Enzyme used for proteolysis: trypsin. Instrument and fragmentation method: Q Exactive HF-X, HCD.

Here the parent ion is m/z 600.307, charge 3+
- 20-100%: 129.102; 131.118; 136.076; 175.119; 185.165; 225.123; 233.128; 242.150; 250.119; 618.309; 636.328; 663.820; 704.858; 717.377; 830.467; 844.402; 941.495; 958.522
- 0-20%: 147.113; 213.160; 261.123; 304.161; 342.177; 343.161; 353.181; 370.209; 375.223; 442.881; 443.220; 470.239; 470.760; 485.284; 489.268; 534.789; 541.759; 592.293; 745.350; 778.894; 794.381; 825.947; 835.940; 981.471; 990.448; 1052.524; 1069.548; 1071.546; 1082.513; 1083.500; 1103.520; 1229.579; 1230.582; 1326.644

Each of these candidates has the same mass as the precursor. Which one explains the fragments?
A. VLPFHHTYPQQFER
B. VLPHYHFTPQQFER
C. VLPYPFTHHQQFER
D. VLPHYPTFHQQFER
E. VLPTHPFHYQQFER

(C)

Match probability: 99%
Assignments: 663.820 -> y10^2+, 136.076 -> immonium Y, 185.165 -> a2, 175.119 -> y1, 844.402 -> y6, 213.160 -> b2, 745.350 -> y11^2+, 541.759 -> y8^2+, 981.471 -> y7, 1082.513 -> y8, 1326.644 -> y10, 304.161 -> y2, 1230.582 -> y9 iso1, 1229.579 -> y9